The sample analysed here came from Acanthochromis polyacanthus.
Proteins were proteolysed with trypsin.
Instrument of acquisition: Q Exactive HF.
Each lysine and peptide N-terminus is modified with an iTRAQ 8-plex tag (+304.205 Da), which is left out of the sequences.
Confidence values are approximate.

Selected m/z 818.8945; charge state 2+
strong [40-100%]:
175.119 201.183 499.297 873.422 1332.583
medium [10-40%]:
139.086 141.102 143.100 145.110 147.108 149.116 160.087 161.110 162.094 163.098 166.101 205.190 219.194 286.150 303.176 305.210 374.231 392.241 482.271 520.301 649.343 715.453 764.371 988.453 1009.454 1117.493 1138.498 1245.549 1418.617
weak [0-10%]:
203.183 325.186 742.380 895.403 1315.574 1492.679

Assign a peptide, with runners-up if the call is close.
SQEDMNEPVQR
Reliability: 99%

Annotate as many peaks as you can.
y1 175.119
y2-NH3 286.150
y2 303.176
tag ion 305.210
internal PVQ 325.186
b1 392.241
y4-NH3 482.271
y4 499.297
b2 520.301
b3 649.343
y6 742.380
b4 764.371
y7 873.422
b5 895.403
y8 988.453
b6 1009.454
y9 1117.493
b7 1138.498
y10 1245.549